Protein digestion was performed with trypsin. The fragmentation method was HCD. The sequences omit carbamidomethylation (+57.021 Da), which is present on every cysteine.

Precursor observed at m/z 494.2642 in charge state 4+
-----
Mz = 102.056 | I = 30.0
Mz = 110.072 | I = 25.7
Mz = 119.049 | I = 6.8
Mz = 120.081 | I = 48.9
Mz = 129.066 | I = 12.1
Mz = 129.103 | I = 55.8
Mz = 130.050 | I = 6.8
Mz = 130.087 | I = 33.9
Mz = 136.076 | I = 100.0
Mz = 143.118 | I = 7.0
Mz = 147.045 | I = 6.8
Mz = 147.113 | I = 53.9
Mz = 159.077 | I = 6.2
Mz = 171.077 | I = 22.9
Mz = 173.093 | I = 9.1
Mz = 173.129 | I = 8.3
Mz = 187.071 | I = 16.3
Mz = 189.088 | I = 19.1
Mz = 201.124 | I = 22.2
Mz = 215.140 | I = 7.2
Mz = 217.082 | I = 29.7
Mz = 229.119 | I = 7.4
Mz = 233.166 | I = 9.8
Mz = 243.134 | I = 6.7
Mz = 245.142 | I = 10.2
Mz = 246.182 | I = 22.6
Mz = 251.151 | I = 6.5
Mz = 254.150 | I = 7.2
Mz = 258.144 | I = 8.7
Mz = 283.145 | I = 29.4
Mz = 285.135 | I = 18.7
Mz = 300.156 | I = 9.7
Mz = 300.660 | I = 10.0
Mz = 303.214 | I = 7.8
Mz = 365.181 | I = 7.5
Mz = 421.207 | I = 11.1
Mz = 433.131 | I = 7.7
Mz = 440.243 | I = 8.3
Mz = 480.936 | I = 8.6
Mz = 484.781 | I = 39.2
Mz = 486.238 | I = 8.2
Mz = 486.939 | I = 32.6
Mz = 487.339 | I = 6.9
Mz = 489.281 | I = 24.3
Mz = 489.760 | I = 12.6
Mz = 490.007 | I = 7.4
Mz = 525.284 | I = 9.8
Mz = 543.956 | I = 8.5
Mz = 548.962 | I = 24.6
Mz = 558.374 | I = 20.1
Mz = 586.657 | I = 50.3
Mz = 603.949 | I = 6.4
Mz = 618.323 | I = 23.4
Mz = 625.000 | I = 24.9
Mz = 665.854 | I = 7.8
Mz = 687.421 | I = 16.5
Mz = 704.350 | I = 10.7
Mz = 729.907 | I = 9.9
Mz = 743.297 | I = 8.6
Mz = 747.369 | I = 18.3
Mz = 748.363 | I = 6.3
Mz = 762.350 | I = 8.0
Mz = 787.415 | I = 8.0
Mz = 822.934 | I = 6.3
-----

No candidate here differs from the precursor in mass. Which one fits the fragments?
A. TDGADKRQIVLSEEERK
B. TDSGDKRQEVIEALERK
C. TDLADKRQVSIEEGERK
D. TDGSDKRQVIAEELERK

Chosen: C (TDLADKRQVSIEEGERK).

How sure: 99%
Peak annotations: 102.056 immonium E, 129.103 y1-H2O, 130.087 y1-NH3, 147.113 y1, 189.088 a2, 217.082 b2, 245.142 y4++, 300.156 DLA internal, 300.660 y5-H2O++, 303.214 y2, 365.181 y6-H2O++, 440.243 y15++++, 486.939 y12+++, 489.281 y4, 489.760 precursor-H2O++++, 490.007 precursor-NH3++++, 525.284 y13+++, 548.962 y14+++, 586.657 y15+++, 618.323 y5, 625.000 y16+++, 665.854 y11++, 729.907 y12++, 747.369 y6, 787.415 y13++, 822.934 y14++